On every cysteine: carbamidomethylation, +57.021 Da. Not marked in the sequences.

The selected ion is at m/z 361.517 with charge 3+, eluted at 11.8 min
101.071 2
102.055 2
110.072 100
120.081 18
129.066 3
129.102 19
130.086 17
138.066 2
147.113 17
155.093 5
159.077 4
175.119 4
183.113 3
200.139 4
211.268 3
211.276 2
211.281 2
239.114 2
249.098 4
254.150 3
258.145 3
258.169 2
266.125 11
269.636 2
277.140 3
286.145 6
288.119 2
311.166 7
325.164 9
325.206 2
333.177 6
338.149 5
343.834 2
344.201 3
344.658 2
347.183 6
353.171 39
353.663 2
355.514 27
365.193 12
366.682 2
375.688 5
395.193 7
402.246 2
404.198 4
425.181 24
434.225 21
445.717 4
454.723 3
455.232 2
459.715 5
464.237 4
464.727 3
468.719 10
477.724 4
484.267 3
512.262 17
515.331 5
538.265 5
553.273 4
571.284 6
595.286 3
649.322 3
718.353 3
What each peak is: 147.11 is y1; 333.18 is y3; 434.23 is y4; 571.28 is y5; 286.15 is y5++; 718.35 is y6; 266.13 is b2; 365.19 is b3; 512.26 is b4; 649.32 is b5; 325.16 is b5++; 375.69 is b6++; 404.20 is b7++; 468.72 is b8++; 129.10 is y1-H2O; 130.09 is y1-NH3; 258.15 is y2-H2O; 553.27 is y5-H2O; 277.14 is y5-H2O++; 464.24 is y8-H2O++; 464.73 is y8-NH3++; 249.10 is b2-NH3; 347.18 is b3-H2O; 366.68 is b6-H2O++; 395.19 is b7-H2O++; 459.72 is b8-H2O++; 484.27 is a4; 355.51 is p-H2O+++; 159.08 is int. TG; 239.11 is int. HT; 288.12 is int. TGE; 425.18 is int. HTGE; 101.07 is Imm-Q; 102.06 is Imm-E; 110.07 is Imm-H; 120.08 is Imm-F
Match: HQVFHTGEK
How sure: 0.99
Elemental formula: C48H71N15O14; Share of listed intensity explained: 76%

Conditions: Biological source: Homo sapiens. Conditions of this sample: strain: U2OS; material: cells; method: Q Exactive HF; fraction: F1. Enzymatic digestion was performed using trypsin. The fragmentation method was HCD.